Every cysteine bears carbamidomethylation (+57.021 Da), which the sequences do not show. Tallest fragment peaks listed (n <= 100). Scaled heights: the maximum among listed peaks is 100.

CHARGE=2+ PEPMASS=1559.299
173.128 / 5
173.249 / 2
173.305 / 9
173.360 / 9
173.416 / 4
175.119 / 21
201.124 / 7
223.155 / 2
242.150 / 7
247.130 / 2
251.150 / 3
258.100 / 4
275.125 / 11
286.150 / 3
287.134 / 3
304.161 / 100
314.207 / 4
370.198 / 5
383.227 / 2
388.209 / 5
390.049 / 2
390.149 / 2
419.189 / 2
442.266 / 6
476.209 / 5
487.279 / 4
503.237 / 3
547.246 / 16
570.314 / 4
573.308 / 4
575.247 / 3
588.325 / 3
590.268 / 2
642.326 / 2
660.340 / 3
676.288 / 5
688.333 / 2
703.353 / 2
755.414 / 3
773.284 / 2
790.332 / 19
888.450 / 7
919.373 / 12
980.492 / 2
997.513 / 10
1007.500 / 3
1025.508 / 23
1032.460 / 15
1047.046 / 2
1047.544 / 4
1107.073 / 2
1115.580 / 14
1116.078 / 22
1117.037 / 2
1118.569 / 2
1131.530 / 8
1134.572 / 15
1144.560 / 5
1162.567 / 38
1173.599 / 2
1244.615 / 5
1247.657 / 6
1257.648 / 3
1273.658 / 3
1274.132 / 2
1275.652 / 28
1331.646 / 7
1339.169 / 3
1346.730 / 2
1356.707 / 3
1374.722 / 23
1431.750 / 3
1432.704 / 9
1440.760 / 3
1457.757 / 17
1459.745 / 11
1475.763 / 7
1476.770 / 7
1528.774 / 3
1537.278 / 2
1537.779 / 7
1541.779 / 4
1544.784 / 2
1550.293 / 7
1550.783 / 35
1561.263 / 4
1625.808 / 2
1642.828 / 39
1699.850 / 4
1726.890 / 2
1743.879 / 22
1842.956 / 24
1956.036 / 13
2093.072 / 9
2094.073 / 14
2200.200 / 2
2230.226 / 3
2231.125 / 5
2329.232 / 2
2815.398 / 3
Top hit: SILQMSLDHHIVTPLTSLVIENEAGDER
Chance of being right: 99%
Mods: none | Share of listed intensity explained: 84% | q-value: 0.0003 | Protein's organism: Homo sapiens | Neutral mass: 3116.583 Da | Order not shown by the fragments: S1-I2, L7-D8, P14-L15
Annotation: 175.119 = y1 +R | 304.161 = y2 +E | 419.189 = y3 +D | 476.209 = y4 +G | 547.246 = y5 +A | 676.288 = y6 +E | 790.332 = y7 +N | 919.373 = y8 +E | 1032.460 = y9 +I | 1131.530 = y10 +V | 1244.615 = y11 +L | 1331.646 = y12 +S | 1432.704 = y13 +T | 1642.828 = y15 +PL | 1743.879 = y16 +T | 1842.956 = y17 +V | 1956.036 = y18 +I | 2093.072 = y19 +H | 1047.046 = y19^2+ | 1115.580 = y20^2+ +H | 201.124 = b2 +SI | 314.207 = b3 +L | 442.266 = b4 +Q | 573.308 = b5 +M | 660.340 = b6 +S | 888.450 = b8 +LD | 1025.508 = b9 +H | 1162.567 = b10 +H | 1275.652 = b11 +I | 1374.722 = b12 +V | 1475.763 = b13 +T | 286.150 = y2-18 | 287.134 = y2-17 | 1625.808 = y15-17 | 1107.073 = y20-17^2+ | 642.326 = b6-18 | 755.414 = b7-18 | 1007.500 = b9-18 | 1144.560 = b10-18 | 1257.648 = b11-18 | 1356.707 = b12-18 | 1457.757 = b13-18 | 173.128 = a2 | 997.513 = a9 | 1134.572 = a10 | 1247.657 = a11 | 1346.730 = a12 | 1550.293 = prec-18^2+ | 1550.783 = prec-17^2+ | 223.155 = int. HI-28 | 242.150 = int. LQ | 247.130 = int. HH-28 | 251.150 = int. HI | 275.125 = int. HH | 388.209 = int. HHI | 390.149 = int. DHH | 487.279 = int. HHIV | 503.237 = int. LDHH | 1047.544 = y19^2+ 13C | 1116.078 = y20^2+ 13C | 1476.770 = b13 13C | 2094.073 = y19 13C

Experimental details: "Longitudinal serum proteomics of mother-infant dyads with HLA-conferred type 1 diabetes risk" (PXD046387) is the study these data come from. Species of origin: Homo sapiens. enzyme=trypsin. The fragmentation method was HCD, and the measurements were made on Q Exactive HF.